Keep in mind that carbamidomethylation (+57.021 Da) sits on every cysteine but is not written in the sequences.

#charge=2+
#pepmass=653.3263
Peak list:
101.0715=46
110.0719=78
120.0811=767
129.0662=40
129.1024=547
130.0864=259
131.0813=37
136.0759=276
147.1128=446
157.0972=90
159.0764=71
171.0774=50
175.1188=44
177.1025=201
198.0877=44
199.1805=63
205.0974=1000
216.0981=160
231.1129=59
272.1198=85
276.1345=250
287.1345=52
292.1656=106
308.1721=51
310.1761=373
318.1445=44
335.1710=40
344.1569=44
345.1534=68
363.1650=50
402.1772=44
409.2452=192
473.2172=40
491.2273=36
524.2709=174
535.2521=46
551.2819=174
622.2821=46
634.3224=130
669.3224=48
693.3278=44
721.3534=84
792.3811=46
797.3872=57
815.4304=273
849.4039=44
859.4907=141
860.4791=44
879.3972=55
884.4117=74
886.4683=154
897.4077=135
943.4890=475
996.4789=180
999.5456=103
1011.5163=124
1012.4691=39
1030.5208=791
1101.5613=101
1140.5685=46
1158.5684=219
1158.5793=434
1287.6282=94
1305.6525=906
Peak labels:
- 147.11: y1
- 310.18: y2
- 409.25: y3
- 524.27: y4
- 815.43: y6
- 886.47: y7
- 943.49: y8
- 1030.52: y9
- 1101.56: y10
- 551.28: y10++
- 1158.58: y11
- 205.10: b2
- 276.13: b3
- 363.17: b4
- 491.23: b6
- 897.41: b9
- 996.48: b10
- 129.10: y1-H2O
- 130.09: y1-NH3
- 292.17: y2-H2O
- 1140.57: y11-H2O
- 345.15: b4-H2O
- 402.18: b5-H2O
- 473.22: b6-H2O
- 879.40: b9-H2O
- 177.10: a2
- 335.17: a4
- 1305.65: p
- 101.07: int. GA-CO
- 129.07: int. GA
- 131.08: int. AS-CO
- 159.08: int. AS
- 198.09: int. GAS-H2O
- 216.10: int. GAS
- 287.13: int. ASGA
- 120.08: imm(F)
- 136.08: imm(Y)
Likeliest peptide: FGASGAYKDVYK (prob. 0.99)
Modifications: none; Chemical formula: C61H88N14O18; Calculated monoisotopic mass: 1304.6401 Da; Error: -1.6 ppm; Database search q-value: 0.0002; Protein: Transketolase (BJF96_g2608, A0A2J8FS45); Neutral mass: 1304.638 Da

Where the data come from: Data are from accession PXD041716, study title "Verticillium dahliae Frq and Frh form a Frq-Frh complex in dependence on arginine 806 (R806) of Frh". Sample origin: Verticillium dahliae JR2. Sample conditions: strain: JR2; material: mycelium; medium: simulated xylem medium; time: 2 days; extract: GFP pull-down eluate. The digesting enzyme was trypsin. Recorded on Q Exactive HF. The peak lists were processed by MaxQuant, which moves fragments of known charge to their 1+ m/z.